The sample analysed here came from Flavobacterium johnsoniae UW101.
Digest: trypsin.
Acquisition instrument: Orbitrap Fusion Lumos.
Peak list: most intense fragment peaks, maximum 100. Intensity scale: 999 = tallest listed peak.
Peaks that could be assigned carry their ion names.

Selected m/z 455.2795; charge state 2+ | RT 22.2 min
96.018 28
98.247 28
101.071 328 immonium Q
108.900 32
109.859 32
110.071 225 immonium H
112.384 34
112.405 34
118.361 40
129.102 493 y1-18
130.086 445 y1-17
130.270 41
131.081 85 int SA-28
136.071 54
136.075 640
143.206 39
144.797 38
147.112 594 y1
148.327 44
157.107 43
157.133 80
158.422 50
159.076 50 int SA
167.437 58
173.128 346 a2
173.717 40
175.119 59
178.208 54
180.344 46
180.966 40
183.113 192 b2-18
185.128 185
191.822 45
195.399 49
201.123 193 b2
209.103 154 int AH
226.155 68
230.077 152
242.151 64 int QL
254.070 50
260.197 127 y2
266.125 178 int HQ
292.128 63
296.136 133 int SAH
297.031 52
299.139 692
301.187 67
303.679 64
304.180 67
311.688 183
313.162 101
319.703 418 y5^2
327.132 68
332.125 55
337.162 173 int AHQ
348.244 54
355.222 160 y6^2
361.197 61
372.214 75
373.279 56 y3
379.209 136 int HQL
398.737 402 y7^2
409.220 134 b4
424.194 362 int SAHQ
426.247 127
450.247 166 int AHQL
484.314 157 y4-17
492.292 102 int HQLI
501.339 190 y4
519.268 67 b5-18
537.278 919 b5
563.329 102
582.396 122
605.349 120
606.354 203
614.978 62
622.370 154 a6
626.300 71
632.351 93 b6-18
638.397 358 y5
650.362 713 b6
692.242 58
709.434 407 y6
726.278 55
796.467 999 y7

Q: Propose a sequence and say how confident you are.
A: ISAHQLIK
Match probability: 99%

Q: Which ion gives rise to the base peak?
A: Ion: y7. m/z: 796.467. Corresponds to the last 7 residues (SAHQLIK), charge 1+.

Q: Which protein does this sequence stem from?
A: Polyphosphate kinase (ppk, A5FB84), residues 73 to 80.

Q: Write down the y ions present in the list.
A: y1, y2, y3, y4, y5, y6 and y7.